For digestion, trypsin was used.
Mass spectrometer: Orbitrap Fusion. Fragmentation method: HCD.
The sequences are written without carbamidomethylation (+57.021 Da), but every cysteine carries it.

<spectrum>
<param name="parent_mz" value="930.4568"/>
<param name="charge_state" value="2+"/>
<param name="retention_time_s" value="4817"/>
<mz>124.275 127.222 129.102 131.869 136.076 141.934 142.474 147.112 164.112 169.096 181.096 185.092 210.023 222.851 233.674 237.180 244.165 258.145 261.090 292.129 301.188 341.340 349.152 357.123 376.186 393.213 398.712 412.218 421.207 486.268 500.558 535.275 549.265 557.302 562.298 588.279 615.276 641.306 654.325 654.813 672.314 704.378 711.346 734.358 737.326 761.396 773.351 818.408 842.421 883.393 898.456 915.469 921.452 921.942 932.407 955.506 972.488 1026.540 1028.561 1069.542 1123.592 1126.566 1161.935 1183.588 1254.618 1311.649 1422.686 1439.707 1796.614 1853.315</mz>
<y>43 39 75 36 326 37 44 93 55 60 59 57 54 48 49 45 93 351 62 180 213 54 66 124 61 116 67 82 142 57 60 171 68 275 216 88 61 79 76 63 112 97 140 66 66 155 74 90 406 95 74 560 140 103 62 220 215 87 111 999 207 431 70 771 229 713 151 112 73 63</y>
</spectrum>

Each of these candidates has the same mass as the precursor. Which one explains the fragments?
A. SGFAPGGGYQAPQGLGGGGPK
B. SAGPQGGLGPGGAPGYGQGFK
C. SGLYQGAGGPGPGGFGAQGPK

The answer is C. Matched b and y ion counts: 4 for A, 1 for B and 20 for C.

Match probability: 99%
Fragment annotation: 147.112 -> y1+ | 244.165 -> y2+ | 301.188 -> y3+ | 557.302 -> y6+ | 704.378 -> y7+ | 761.396 -> y8+ | 818.408 -> y9+ | 915.469 -> y10+ | 972.488 -> y11+ | 1069.542 -> y12+ | 535.275 -> y12++ | 1126.566 -> y13+ | 1183.588 -> y14+ | 1254.618 -> y15+ | 1311.649 -> y16+ | 1439.707 -> y17+ | 258.145 -> b3+ | 421.207 -> b4+ | 549.265 -> b5+ | 734.358 -> b8+ | 129.102 -> y1-H2O+ | 412.218 -> y4-NH3+ | 898.456 -> y10-NH3+ | 1422.686 -> y17-NH3+ | 588.279 -> b6-H2O+ | 773.351 -> b9-H2O+ | 393.213 -> a4+ | 921.452 -> precursor-H2O++ | 921.942 -> precursor-NH3++ | 292.129 -> int(YQ) | 349.152 -> int(YQG) | 136.076 -> Y immonium